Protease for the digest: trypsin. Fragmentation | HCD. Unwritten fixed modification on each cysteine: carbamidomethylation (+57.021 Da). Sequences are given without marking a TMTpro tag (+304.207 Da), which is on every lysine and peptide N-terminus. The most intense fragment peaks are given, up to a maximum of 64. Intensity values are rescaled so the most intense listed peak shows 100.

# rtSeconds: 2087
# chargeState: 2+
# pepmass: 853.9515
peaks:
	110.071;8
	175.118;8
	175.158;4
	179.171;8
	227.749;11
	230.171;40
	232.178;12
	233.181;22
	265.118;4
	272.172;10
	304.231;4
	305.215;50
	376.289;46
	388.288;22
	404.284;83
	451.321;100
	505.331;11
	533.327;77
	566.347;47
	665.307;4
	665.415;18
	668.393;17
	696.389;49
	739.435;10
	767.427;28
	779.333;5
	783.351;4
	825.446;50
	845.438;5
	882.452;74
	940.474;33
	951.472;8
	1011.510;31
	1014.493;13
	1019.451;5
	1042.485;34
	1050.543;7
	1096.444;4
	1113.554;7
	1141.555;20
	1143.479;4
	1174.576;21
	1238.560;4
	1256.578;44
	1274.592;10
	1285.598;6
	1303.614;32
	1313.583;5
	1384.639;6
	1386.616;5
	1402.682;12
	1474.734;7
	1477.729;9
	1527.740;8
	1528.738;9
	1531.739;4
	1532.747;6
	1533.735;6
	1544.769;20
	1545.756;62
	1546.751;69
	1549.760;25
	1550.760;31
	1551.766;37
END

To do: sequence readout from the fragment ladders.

Precursor: m/z 853.9515; charge: 2+; neutral mass: 1705.888 Da.

y series read C-terminus first; origin at water plus a proton (19.018):
y1 451.321: +432.303 = K(+304.21)
y2 566.347: +115.026 = D
y3 665.415: +99.068 = V
y4 825.446: +160.031 = C(+57.02)
y5 940.474: +115.028 = D
y6 1011.510: +71.036 = A
y7 1174.576: +163.066 = Y
y8 1303.614: +129.038 = E
Last y -> MH+ (whole peptide): 403.28 = V with the terminal +304.21

Take a proton (1.007) as the start and read the b series from the N-terminus:
b1 404.284: +403.277 = V with the terminal +304.21
b2 533.327: +129.043 = E
b3 696.389: +163.062 = Y
b4 767.427: +71.038 = A
b5 882.452: +115.025 = D
b6 1042.485: +160.033 = C(+57.02)
b7 1141.555: +99.070 = V
b8 1256.578: +115.023 = D
From the end of the b ladder to the whole peptide (MH+, less water): 432.31 = K(+304.21)

The peptide in the match is VEYADCVDK, at 1705.884 Da by calculation.

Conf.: confident
Explained peaks: y1 451.321, y2 566.347, y3 665.415, y4 825.446, y5 940.474, y6 1011.510, y7 1174.576, y8 1303.614, b1 404.284, b2 533.327, b3 696.389, b4 767.427, b5 882.452, b6 1042.485, b7 1141.555, b8 1256.578, y8-H2O 1285.598, b8-H2O 1238.560, a1 376.289, a2 505.331, a3 668.393, a4 739.435, a6 1014.493, a7 1113.554, precursor-NH3²⁺ 845.438, intact tag 305.215